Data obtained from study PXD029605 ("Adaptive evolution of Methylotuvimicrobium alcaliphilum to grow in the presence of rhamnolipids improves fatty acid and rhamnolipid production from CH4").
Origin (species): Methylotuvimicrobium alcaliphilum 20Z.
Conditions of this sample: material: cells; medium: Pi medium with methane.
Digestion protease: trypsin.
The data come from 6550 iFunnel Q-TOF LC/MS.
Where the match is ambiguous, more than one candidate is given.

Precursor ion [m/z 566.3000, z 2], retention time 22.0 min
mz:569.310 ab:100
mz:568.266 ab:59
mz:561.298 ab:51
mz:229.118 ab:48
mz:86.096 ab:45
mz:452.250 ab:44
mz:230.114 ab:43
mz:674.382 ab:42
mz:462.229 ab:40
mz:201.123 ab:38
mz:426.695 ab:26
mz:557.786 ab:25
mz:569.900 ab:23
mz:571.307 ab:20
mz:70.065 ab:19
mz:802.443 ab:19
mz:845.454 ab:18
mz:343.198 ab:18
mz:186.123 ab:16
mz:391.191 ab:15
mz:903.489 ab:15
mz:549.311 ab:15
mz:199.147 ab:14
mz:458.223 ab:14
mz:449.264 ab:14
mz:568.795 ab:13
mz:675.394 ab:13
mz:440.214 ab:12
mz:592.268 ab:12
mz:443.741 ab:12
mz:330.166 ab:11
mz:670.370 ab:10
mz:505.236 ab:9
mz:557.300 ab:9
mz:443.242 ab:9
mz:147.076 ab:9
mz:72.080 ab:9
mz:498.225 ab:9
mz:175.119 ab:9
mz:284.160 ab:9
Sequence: DITQLVATDR
Reliability: almost certain
Elemental formula: C47H82N14O18; Theoretical neutral mass: 1130.5932 Da; Precursor mass error: -6.8 ppm; Backbone bonds with an ion: 7 of 9; From protein: Protein HflC (hflC, G4T2J7); Location: 129-138; Species: Methylotuvimicrobium alcaliphilum; Measured neutral mass: 1130.585 Da
Fragment annotation:
72.080 V immonium
86.096 L/I immonium
175.119 y1
201.123 a2
229.118 b2
230.114 internal TQ
330.166 b3
343.198 internal ITQ
391.191 y3
440.214 b4-H2O
443.242 y8-H2O++
452.250 y8++
458.223 b4
462.229 y4
557.300 parent-H2O++
557.786 parent-NH3++
561.298 y5
571.307 b5
670.370 b6
674.382 y6
802.443 y7
903.489 y8